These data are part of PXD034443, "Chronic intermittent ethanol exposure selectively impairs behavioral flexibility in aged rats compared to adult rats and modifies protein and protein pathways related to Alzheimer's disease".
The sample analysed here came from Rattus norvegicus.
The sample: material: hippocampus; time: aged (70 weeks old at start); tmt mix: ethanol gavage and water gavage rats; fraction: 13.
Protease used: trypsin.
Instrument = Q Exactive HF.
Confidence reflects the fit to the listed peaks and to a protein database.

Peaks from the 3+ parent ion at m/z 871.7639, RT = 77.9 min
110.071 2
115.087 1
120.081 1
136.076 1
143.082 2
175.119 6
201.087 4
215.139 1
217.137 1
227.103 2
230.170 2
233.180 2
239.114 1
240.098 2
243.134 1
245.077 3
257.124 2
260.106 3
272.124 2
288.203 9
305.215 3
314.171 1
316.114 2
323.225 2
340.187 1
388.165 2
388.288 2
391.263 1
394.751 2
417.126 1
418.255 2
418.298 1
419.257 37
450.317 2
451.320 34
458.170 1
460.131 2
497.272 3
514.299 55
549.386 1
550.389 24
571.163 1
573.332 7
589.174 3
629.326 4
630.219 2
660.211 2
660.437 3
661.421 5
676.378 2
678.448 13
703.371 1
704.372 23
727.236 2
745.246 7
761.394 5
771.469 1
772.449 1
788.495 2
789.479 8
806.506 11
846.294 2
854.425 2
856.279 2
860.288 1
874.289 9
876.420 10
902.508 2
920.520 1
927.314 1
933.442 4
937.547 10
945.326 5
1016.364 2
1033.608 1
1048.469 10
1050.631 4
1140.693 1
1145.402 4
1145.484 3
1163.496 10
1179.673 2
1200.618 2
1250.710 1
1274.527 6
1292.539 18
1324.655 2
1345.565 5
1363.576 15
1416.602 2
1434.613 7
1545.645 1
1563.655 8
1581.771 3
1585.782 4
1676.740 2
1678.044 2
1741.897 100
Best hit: [TMTpro]-NPGMGN[Deamidated]GDDEAAELMQQVK[TMTpro]
Certainty: high
Molecular formula: C96[13C]14H179N25[15N]4O39S2; Monoisotopic mass: 2612.2707 Da; Precursor error: -0.3 ppm; Share of listed intensity explained: 54%; Bond coverage: 17 of 18; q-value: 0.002; Source protein: Microtubule-associated protein RP/EB family member 1 (Mapre1, Q66HR2); Position in protein: 183-201; Neutral mass: 2612.270 Da
What each peak is: 451.320 -> y1, 550.389 -> y2, 678.448 -> y3, 806.506 -> y4, 937.547 -> y5, 1050.631 -> y6, 1179.673 -> y7, 1250.710 -> y8, 419.257 -> b1, 573.332 -> b3, 704.372 -> b4, 761.394 -> b5, 876.420 -> b6, 933.442 -> b7, 1048.469 -> b8, 1163.496 -> b9, 1292.539 -> b10, 1363.576 -> b11, 1434.613 -> b12, 1563.655 -> b13, 1676.740 -> b14, 660.437 -> y3-H2O, 661.421 -> y3-NH3, 788.495 -> y4-H2O, 789.479 -> y4-NH3, 920.520 -> y5-NH3, 1033.608 -> y6-NH3, 1145.484 -> b9-H2O, 1274.527 -> b10-H2O, 1345.565 -> b11-H2O, 1416.602 -> b12-H2O, 1545.645 -> b13-H2O, 391.263 -> a1, 676.378 -> a4, 115.087 -> AA-CO internal, 143.082 -> AA internal, 201.087 -> EA internal, 215.139 -> EL-CO internal, 243.134 -> EL internal, 245.077 -> DE internal, 257.124 -> QQ internal, 260.106 -> MQ internal, 272.124 -> EAA internal, 314.171 -> AEL internal, 316.114 -> DEA internal, 388.165 -> MQQ internal, 417.126 -> GDDE internal, 458.170 -> PGMGN[Deamidated] internal, 305.215 -> intact tag